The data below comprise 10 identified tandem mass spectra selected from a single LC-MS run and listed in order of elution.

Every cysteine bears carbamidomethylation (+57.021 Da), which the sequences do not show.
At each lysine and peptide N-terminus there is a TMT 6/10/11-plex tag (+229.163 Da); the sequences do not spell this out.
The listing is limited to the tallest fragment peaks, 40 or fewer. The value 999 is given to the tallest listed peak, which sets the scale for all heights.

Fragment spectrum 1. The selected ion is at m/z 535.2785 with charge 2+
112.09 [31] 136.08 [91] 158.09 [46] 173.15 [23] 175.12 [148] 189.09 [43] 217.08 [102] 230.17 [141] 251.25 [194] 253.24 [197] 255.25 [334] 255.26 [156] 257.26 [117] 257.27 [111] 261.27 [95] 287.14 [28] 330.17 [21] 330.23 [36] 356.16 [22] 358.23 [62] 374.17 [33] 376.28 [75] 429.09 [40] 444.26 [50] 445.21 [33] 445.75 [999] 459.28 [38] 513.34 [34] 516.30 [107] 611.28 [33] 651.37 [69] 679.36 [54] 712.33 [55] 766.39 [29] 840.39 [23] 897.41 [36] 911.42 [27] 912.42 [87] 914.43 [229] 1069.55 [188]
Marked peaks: y1 +R = 175.12, y5 = 611.28, y6 +T = 712.33, b1 +Q = 358.23, b2 +T = 459.28, b3 +G = 516.30, b4 +Y = 679.36, b5 +S = 766.39, y1-NH3 = 158.09, y2-NH3 = 287.14, y3-NH3 = 374.17, a1 = 330.23, a4 = 651.37, prec = 1069.55, imm R-NH3 = 112.09, imm Y = 136.08, intact tag = 230.17
Candidates, best first:
1) QTGYSER 99%

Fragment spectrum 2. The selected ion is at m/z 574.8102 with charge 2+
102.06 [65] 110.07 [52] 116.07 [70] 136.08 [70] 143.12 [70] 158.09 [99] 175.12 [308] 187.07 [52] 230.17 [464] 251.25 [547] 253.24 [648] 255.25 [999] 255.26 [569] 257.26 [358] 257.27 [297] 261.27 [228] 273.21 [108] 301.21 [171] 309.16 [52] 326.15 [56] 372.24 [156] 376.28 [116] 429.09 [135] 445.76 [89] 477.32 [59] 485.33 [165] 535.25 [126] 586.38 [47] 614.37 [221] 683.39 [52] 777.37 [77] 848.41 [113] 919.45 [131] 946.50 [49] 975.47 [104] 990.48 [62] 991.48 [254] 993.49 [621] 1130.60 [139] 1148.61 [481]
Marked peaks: y1 +R = 175.12, y5 = 535.25, y7 +LE = 777.37, y8 +A = 848.41, b1 +A = 301.21, b2 +A = 372.24, b3 +L = 485.33, b4 +E = 614.37, y1-NH3 = 158.09, b5-H2O = 683.39, a1 = 273.21, a4 = 586.38, prec = 1148.61, imm E = 102.06, intact tag = 230.17
Candidates, best first:
1) AALESSGER 99%

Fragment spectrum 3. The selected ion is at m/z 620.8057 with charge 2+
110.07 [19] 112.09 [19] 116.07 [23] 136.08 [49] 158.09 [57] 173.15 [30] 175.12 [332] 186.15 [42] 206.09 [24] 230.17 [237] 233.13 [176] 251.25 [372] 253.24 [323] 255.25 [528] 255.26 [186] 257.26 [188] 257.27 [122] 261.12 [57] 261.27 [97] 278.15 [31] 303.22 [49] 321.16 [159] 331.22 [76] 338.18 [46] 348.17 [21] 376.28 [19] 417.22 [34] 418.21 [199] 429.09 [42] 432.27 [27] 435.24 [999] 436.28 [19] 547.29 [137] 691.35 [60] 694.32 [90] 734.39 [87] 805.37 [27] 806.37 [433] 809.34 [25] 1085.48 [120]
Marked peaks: y1 +R = 175.12, y2 +Y = 338.18, y3 +P = 435.24, y6 +SGD = 694.32, y7 +D = 809.34, b1 +T = 331.22, b2 +T = 432.27, b3 +D = 547.29, b5 +SG = 691.35, b6 +D = 806.37, y1-NH3 = 158.09, y2-NH3 = 321.16, y3-H2O = 417.22, y3-NH3 = 418.21, a1 = 303.22, int. PY-CO = 233.13, int. PY = 261.12, imm R-NH3 = 112.09, imm Y = 136.08, intact tag = 230.17
Candidates, best first:
1) TTDSGDPYR 99%

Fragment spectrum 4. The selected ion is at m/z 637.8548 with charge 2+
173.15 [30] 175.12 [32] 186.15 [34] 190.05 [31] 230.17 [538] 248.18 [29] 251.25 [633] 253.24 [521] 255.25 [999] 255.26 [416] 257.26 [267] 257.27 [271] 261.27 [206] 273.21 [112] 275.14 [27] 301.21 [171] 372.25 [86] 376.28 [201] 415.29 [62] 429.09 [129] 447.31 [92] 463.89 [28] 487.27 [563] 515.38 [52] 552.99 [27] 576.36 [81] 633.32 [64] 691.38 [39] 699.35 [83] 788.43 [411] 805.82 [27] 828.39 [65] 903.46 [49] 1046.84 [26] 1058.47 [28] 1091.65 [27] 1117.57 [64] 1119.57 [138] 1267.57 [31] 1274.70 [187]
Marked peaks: y1 +K = 376.28, y2 +A = 447.31, y3 +E = 576.36, y4 +D = 691.38, y5 +P = 788.43, y6 +D = 903.46, b1 +A = 301.21, b2 +A = 372.25, b3 +D = 487.27, b5 +PD = 699.35, b6 +E = 828.39, a1 = 273.21, prec = 1274.70, intact tag = 230.17
Candidates, best first:
1) AADPDEAK 99%

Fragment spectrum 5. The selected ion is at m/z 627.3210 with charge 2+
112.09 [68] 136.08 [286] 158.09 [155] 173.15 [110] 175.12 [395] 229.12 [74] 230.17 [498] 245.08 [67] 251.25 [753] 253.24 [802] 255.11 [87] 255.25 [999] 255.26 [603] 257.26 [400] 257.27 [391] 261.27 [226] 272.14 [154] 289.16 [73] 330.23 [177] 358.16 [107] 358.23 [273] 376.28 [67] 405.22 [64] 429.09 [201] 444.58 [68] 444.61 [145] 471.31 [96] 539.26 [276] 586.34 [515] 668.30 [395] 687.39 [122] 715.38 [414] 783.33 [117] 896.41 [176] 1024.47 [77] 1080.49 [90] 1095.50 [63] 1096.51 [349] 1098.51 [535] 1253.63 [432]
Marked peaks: y1 +R = 175.12, y2 +N = 289.16, y4 +YS = 539.26, y5 +E = 668.30, y6 +D = 783.33, y7 +L = 896.41, b1 +Q = 358.23, b2 +L = 471.31, b3 +D = 586.34, b4 +E = 715.38, y1-NH3 = 158.09, y2-NH3 = 272.14, a1 = 330.23, a4 = 687.39, prec = 1253.63, int. LDE = 358.16, imm R-NH3 = 112.09, imm Y = 136.08, intact tag = 230.17
Candidates, best first:
1) QLDEYSNR 99%

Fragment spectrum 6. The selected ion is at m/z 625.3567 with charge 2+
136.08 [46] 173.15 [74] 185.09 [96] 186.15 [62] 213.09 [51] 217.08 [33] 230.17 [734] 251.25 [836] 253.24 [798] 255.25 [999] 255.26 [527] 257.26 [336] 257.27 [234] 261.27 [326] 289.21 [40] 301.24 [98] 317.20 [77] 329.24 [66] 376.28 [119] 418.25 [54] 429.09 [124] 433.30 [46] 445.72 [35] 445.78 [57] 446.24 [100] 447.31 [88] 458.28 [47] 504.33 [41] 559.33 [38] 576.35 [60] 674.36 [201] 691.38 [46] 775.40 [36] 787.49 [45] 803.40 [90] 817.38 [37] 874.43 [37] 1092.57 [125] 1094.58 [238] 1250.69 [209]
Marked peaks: y1 +K = 376.28, y2 +A = 447.31, y3 +E = 576.35, y4 +D = 691.38, b1 +S = 317.20, b2 +E = 446.24, b3 +L = 559.33, b4 +D = 674.36, b5 +E = 803.40, b6 +A = 874.43, a1 = 289.21, a2 = 418.25, a5 = 775.40, intact tag = 230.17
Candidates, best first:
1) SELDEAK 90%

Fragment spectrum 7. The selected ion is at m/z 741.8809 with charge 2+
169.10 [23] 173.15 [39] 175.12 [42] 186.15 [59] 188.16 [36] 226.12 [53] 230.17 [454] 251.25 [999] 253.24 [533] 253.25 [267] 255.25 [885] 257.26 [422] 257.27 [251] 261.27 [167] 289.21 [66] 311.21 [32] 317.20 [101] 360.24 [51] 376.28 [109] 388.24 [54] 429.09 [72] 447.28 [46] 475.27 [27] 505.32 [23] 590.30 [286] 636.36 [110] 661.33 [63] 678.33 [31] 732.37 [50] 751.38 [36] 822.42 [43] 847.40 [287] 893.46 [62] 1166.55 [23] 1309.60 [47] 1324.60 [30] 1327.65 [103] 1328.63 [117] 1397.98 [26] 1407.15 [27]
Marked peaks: y1 +K = 376.28, y2 +E = 505.32, y3 +M = 636.36, y4 +D = 751.38, y5 +A = 822.42, y6 +A = 893.46, y9 +ASD = 1166.55, b1 +S = 317.20, b2 +A = 388.24, b3 +S = 475.27, b4 +D = 590.30, b5 +A = 661.33, b6 +A = 732.37, b7 +D = 847.40, a1 = 289.21, a2 = 360.24, a3 = 447.28, intact tag = 230.17
Candidates, best first:
1) SASDAADMEK 99%

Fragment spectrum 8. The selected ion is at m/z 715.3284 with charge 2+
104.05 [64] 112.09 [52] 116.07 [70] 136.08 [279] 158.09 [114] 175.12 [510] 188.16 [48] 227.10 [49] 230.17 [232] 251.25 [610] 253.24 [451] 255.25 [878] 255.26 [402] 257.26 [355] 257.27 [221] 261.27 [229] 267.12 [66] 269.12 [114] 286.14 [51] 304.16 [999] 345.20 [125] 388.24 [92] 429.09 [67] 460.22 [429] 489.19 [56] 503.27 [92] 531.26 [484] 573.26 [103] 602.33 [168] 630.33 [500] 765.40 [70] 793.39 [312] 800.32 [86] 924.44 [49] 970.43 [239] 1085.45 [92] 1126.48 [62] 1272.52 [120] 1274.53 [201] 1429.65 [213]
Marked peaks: y1 +R = 175.12, y2 +E = 304.16, y6 = 800.32, y8 +AV = 970.43, y9 +D = 1085.45, b1 +D = 345.20, b2 +D = 460.22, b3 +A = 531.26, b4 +V = 630.33, b5 +Y = 793.39, b6 +M = 924.44, b8 +SD = 1126.48, y1-NH3 = 158.09, y4-NH3 = 489.19, a3 = 503.27, a4 = 602.33, a5 = 765.40, prec = 1429.65, int. DAV = 286.14, imm M = 104.05, imm R-NH3 = 112.09, imm Y = 136.08, intact tag = 230.17
Candidates, best first:
1) DDAVYMSDER 99%

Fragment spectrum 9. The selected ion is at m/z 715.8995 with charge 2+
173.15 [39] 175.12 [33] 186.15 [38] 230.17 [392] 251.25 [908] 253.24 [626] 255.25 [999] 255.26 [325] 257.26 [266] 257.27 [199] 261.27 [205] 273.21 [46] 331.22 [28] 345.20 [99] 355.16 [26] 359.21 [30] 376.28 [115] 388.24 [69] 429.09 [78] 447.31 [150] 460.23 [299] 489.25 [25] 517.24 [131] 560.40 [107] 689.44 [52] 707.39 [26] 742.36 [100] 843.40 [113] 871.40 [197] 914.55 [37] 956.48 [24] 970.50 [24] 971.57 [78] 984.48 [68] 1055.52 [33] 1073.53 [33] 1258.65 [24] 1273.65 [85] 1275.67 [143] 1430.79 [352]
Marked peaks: y1 +K = 376.28, y2 +A = 447.31, y3 +L = 560.40, y4 +E = 689.44, y6 +PQ = 914.55, y7 +G = 971.57, b1 +D = 345.20, b2 +D = 460.23, b3 +G = 517.24, b5 +PQ = 742.36, b6 +E = 871.40, b7 +L = 984.48, b8 +A = 1055.52, a3 = 489.25, a6 = 843.40, a7 = 956.48, prec-NH3(2+) = 707.39, prec = 1430.79, int. PQE = 355.16, intact tag = 230.17
Candidates, best first:
1) DDGPQELAK 99%

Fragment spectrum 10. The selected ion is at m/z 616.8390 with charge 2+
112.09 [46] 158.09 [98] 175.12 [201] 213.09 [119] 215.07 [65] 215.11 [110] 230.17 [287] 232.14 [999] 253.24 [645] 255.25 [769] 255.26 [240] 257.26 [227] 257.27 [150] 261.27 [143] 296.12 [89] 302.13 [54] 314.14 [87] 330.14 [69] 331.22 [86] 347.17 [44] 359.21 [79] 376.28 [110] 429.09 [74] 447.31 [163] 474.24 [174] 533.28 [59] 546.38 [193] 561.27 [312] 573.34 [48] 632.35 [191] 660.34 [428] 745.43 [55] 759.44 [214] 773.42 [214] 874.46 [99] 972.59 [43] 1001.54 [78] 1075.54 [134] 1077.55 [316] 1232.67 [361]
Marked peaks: y1 +R = 175.12, y2 +G = 232.14, y3 +D = 347.17, y5 +II = 573.34, y7 +SV = 759.44, y8 +D = 874.46, b1 +E = 359.21, b2 +D = 474.24, b3 +S = 561.27, b4 +V = 660.34, b5 +I = 773.42, b7 +ID = 1001.54, y1-NH3 = 158.09, y2-NH3 = 215.11, y3-NH3 = 330.14, a1 = 331.22, a3 = 533.28, a4 = 632.35, a5 = 745.43, prec = 1232.67, int. DSV = 302.13, imm R-NH3 = 112.09, intact tag = 230.17
Candidates, best first:
1) EDSVIIDGR 99%

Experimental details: This one is from Cyprinodon variegatus. Conditions of this sample: run type: fraction series; material: liver; sex: male; TMT mix: 5 ethinyl estradiol 100 ng/L pools and 5 solvent control (DMSO) pools; time: 7 days exposure. enzyme=trypsin. Mass spectrometer: LTQ Orbitrap Elite.